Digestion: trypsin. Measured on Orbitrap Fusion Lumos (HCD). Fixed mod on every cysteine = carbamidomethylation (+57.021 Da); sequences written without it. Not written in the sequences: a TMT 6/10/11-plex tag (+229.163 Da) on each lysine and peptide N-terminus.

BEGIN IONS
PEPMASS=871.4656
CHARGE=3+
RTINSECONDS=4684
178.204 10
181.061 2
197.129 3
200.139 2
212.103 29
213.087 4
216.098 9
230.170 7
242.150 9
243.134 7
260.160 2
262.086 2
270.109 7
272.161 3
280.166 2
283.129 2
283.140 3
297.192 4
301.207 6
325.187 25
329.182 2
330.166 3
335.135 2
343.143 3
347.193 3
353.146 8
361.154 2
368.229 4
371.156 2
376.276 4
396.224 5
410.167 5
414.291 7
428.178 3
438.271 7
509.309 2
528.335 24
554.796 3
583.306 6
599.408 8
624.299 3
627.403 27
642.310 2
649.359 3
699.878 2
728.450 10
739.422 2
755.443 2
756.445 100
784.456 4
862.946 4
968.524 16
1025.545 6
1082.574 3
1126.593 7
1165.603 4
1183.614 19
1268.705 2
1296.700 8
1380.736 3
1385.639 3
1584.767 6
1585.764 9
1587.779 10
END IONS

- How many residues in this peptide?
  A total of 23 residues.

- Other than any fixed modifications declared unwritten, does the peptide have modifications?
  None to report.

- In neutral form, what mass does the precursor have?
  Subtract 1.00728 from the m/z and multiply the result by 3: 2611.375 Da.

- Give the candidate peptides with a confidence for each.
  1) ALNVEPDGTGLTCSLAPNILSQL 99%

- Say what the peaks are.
  * 260.160 = y2
* 347.193 = y3
* 784.456 = y7
* 301.207 = b1
* 414.291 = b2
* 528.335 = b3
* 627.403 = b4
* 756.445 = b5
* 968.524 = b7
* 1025.545 = b8
* 1126.593 = b9
* 1183.614 = b10
* 1296.700 = b11
* 242.150 = y2-H2O
* 243.134 = y2-NH3
* 329.182 = y3-H2O
* 330.166 = y3-NH3
* 739.422 = b5-NH3
* 1165.603 = b10-H2O
* 599.408 = a4
* 728.450 = a5
* 1268.705 = a11
* 212.103 = internal-PN
* 213.087 = internal-PD
* 216.098 = internal-SQ
* 262.086 = internal-TC
* 270.109 = internal-PDG
* 272.161 = internal-TGL
* 283.140 = internal-APN
* 325.187 = internal-PNI
* 343.143 = internal-CSL-H2O
* 361.154 = internal-CSL
* 371.156 = internal-PDGT
* 396.224 = internal-LAPN
* 428.178 = internal-PDGTG
* 438.271 = internal-PNIL
* 230.170 = intact tag

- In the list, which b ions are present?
  b1, b2, b3, b4, b5, b7, b8, b9, b10 and b11.

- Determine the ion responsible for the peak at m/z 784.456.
  The annotation at m/z 784.456 is y7, which stands for the last 7 residues (PNILSQL), charge 1+.

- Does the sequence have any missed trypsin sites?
  None present.

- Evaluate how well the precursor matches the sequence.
  m/z calculated: 871.4649. Resulting error: +0.8 ppm.